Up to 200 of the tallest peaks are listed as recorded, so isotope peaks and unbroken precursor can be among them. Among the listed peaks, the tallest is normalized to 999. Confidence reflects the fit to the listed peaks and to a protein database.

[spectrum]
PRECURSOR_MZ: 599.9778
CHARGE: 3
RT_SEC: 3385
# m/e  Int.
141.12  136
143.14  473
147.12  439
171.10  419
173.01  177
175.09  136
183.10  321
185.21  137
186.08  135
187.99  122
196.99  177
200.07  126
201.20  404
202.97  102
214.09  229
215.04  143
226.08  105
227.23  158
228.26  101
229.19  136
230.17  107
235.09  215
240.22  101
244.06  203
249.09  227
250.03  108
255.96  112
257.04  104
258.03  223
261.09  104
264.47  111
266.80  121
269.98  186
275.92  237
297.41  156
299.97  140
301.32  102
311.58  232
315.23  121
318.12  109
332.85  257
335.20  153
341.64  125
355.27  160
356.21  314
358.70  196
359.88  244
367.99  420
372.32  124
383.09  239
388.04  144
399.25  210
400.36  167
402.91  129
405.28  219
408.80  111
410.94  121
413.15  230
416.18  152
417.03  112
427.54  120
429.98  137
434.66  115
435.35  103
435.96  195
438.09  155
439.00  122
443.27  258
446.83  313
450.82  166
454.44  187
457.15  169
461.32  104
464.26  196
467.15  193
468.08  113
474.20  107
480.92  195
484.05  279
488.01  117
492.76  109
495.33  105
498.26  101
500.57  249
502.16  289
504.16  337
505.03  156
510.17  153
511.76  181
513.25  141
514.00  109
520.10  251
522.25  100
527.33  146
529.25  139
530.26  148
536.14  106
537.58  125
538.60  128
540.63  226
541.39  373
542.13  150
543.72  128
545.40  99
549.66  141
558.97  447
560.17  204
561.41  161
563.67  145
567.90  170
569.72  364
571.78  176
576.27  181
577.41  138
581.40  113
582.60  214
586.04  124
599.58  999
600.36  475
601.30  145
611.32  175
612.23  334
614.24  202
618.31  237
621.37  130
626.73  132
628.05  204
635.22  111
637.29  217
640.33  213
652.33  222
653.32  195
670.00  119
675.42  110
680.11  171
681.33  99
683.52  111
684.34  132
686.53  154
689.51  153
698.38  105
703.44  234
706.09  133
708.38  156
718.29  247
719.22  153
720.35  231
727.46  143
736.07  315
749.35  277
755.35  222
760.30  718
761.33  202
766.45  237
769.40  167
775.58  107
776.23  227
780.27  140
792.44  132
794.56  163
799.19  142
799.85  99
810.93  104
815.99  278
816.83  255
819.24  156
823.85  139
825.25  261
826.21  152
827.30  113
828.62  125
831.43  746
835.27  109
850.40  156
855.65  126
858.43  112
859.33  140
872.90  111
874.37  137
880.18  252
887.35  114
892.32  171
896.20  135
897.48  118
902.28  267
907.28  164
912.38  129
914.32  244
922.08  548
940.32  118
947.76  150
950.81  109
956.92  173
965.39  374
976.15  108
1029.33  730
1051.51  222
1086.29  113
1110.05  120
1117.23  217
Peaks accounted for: y1 = 147.12; y2 = 275.92; y3 = 405.28; y4 = 504.16; y7 = 703.44; y8 = 760.30; y9 = 831.43; y10 = 902.28; y19++ = 828.62; b2 = 143.14; b3 = 214.09; b6 = 541.39; b7 = 640.33; b10++ = 413.15; b13++ = 520.10; b16++ = 612.23; y8 13C = 761.33
Ranked matches:
  AAAPVMVAGGAAAGGAAVEEK, 0.99
Modifications: none | Matched intensity: 15% | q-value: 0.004 | Protein match: Large ribosomal subunit protein bL12 (rplL, D6GQ77) | Residues: 33-53 | Protein's organism: Filifactor alocis | Observed mass: 1796.912 Da

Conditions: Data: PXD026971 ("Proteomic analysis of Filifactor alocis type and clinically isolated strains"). The sample was prepared from Filifactor alocis. Sample details: material: cells; medium: fastidious anaerobe agar; time: 3 days; extract: tryptic digest (PreOmics iST). Cleaved with trypsin. Measured on Orbitrap Fusion (HCD). Fragments were measured at unit resolution, so match them within 0.5 m/z.